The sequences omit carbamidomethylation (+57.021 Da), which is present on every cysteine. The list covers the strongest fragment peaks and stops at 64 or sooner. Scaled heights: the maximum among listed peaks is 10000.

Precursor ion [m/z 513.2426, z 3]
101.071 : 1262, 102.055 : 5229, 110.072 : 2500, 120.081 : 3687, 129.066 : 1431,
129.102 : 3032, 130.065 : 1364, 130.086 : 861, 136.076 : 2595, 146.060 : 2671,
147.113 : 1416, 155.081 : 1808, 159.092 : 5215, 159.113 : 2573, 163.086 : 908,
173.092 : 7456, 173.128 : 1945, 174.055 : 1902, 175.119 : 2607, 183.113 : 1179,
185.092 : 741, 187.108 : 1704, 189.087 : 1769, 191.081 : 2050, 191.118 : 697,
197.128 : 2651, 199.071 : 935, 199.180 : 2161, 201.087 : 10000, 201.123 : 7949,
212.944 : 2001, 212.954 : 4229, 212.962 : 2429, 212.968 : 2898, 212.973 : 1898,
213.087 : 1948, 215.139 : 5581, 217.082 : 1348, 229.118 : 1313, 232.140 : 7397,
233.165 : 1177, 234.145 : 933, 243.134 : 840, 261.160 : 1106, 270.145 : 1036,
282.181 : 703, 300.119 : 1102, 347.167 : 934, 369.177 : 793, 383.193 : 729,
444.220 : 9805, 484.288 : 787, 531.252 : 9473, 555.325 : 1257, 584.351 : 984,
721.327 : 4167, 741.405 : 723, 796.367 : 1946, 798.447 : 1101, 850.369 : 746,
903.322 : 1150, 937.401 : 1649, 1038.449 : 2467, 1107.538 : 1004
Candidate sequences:
#1 AELSVTSEW[+3.9949]SPDGR (0.90)
Mods: oxidation to kynurenine on W9
Share of listed intensity explained: 43%
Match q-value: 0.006
Observed mass: 1536.706 Da
Annotation: {"immonium E": 102.055, "immonium W": 159.092, "a2": 173.092, "y1": 175.119, "b2": 201.087, "y2": 232.140, "SPD internal": 300.119, "y3": 347.167, "b4-18": 383.193, "y4": 444.220, "y5": 531.252, "y6": 721.327, "y7": 850.369, "y8": 937.401, "y9": 1038.449}

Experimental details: The sample is from Nicotiana benthamiana. Conditions of this sample: material: leaf; extract: streptavidin-enriched biotinylated proteins; treatment: biotin labelling; method: Q Exactive HF, top7; pooled peak list. Digestion enzyme: trypsin. Fragment m/z values are singly charged equivalents where a charge could be assigned, and as recorded otherwise.